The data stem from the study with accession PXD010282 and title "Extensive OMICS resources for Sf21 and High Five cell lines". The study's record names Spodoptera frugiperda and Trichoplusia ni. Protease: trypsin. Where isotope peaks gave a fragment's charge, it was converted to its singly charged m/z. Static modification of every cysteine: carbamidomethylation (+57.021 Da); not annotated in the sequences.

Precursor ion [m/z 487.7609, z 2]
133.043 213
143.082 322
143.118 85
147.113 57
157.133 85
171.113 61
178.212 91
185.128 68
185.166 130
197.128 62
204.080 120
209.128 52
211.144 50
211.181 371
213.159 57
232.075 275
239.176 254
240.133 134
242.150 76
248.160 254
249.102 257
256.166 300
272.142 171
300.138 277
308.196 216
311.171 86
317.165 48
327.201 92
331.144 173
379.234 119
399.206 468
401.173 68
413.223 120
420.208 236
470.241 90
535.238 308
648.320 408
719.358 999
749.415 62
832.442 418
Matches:
#1 [Carbamyl]-VIALDGDTK, probable, 85%
Modifications: carbamylation on the N-terminus
Molecular formula: C41H71N11O16
Precursor mass error: -0.8 ppm
Bond coverage: 7 of 8
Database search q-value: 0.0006
Residues whose order the peaks leave open: G6-D7
Fragment ions:
719.358 y7
832.442 y8
648.320 y6
143.082 b1
535.238 y5
256.166 b2
248.160 y2
420.208 y4
327.201 b3
157.133 IA-CO internal
185.128 IA internal
147.113 y1